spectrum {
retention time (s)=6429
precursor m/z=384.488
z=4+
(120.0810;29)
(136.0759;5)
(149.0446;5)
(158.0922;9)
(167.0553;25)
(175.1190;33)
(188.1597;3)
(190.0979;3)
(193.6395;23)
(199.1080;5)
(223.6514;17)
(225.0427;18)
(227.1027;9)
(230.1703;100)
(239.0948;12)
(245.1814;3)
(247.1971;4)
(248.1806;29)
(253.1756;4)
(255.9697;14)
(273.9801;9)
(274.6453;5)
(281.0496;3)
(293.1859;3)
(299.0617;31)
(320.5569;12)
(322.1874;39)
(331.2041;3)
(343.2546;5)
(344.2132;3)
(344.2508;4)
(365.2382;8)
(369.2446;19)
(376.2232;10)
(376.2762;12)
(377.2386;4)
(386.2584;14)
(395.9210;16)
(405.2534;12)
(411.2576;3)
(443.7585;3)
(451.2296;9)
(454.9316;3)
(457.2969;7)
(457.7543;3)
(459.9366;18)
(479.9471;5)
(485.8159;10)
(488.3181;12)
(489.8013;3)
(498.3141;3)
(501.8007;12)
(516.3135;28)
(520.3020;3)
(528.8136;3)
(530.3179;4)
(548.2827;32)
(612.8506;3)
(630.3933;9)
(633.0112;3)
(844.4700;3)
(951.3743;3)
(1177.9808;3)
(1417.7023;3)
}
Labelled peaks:
- 175.1190: y1
- 322.1874: y2
- 451.2296: y3
- 548.2827: y4
- 274.6453: y4^2+
- 501.8007: y6^2+
- 193.6395: b1^2+
- 630.3933: b3
- 405.2534: b6^3+
- 158.0922: y1-17
- 516.3135: b2-17
- 485.8159: b4-17^2+
- 120.0810: immonium F
- 230.1703: intact tag
Top candidate: [TMT6plex]-RFPK[TMT6plex]PEFR
Probability correct: 99%
PTMs: a TMT 6/10/11-plex tag on the N-terminus and a TMT 6/10/11-plex tag on K4
Monoisotopic mass: 1533.9186 Da
Explained intensity: 47%
Backbone bonds with an ion: 7 of 7
Protein: Transcription intermediary factor 1-alpha (TRIM24, O15164)
Stretches of unproven order: none

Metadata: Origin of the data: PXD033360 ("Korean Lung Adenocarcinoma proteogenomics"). Sample: Homo sapiens. Sample details: material: lung tissue; clinical group: never-smoker lung adenocarcinoma without EGFR or ALK alteration; extract: tryptic peptides, high-pH reversed-phase fraction, global proteome; fraction: 23. Peptides were generated by digestion with trypsin. Instrument: Q Exactive; fragmentation: HCD.